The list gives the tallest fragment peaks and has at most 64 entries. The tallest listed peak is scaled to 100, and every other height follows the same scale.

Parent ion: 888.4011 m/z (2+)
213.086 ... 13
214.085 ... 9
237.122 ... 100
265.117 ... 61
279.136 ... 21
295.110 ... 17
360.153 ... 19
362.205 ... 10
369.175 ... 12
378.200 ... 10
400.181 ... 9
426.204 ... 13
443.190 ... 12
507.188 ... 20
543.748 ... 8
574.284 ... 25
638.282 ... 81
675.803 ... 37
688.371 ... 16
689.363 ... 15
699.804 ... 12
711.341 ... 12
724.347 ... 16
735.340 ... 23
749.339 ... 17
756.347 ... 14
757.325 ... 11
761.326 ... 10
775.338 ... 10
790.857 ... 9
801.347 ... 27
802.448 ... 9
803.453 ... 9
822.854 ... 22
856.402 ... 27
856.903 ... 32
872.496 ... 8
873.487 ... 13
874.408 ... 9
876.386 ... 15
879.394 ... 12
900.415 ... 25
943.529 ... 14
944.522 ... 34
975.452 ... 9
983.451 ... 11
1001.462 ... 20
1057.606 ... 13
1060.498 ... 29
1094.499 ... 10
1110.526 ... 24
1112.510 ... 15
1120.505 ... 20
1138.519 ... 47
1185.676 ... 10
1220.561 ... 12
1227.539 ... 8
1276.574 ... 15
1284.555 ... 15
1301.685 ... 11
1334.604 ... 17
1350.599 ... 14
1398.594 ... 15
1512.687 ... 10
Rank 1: TYLNGDHVTHPDFM[Oxidation]L
Match confidence: confident
Other contenders: none close
Modified residues: oxidation on M14
Calculated monoisotopic mass: 1774.7985 Da
Precursor mass error: -6.1 ppm
Intensity explained: 76%
Bond coverage: 12 of 14
Taxon: Schistosoma japonicum
Order not shown by the fragments: T1-Y2, P11-D12
What each peak is: 237.122 a2, 638.282 y5, 265.117 b2, 1138.519 b10, 675.803 b12^2, 856.903 precursor-CH4SO^2+i, 856.402 precursor-CH4SO^2, 801.347 b7, 574.284 y5-CH4SO, 900.415 b8, 1110.526 a10, 822.854 b14^2, 279.136 y2, 1001.462 b9, 1120.505 b10-H2O, 507.188 internal-PDFM[Oxidation], 360.153 internal-PDF, 1334.604 y12-CH4SO, 295.110 internal-FM[Oxidation], 749.339 b13^2, 724.347 y13-CH4SO^2, 876.386 y7, 1398.594 y12, 1284.555 y11, 1112.510 y9, 756.347 y13^2, 1350.599 b12, 213.086 internal-PD, 426.204 y3, 699.804 y12^2, 711.341 y6-CH4SO, 879.394 precursor-H2O^2, 1220.561 y11-CH4SO, 757.325 y6-H2O, 983.451 b9-H2O, 1094.499 y9-H2O, 775.338 y6, 378.200 b3, 362.205 y3-CH4SO, 975.452 y8, 400.181 internal-LNGD, 1227.539 y10

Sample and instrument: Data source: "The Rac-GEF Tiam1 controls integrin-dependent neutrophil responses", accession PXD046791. The sample analysed here came from Mus musculus. Sample conditions: material: neutrophils; treatment: fMLP; bait GST-Rac1-G15A; extract: GST-Rac1-G15A pull-down, high-pH reversed-phase fractions. Protease used: trypsin. Spectra from Orbitrap Fusion Lumos, fragmentation method HCD.